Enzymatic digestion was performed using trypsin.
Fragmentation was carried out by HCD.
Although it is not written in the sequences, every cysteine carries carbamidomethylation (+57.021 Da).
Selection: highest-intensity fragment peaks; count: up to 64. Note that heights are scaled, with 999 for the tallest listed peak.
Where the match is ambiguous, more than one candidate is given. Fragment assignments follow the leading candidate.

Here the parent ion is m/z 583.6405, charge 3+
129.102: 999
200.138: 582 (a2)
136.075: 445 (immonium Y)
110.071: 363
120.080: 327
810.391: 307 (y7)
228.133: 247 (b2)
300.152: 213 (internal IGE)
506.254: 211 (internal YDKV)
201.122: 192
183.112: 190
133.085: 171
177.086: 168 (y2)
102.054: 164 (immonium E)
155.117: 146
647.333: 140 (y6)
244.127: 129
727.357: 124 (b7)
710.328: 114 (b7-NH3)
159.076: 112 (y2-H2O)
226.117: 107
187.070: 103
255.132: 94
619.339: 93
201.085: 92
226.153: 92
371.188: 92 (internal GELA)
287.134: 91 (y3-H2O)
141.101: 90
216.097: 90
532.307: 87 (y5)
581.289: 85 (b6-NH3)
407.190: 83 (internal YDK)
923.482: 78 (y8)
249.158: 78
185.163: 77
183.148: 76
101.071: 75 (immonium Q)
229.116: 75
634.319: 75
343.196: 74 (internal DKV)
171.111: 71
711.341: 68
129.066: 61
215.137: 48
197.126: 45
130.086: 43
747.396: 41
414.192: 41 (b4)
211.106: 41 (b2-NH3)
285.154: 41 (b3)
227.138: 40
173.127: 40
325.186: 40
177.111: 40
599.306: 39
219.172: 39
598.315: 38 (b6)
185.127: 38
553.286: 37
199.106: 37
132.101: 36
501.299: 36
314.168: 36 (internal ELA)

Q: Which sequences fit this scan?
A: NIGELAEVLYDKVQSA
Confidence: firm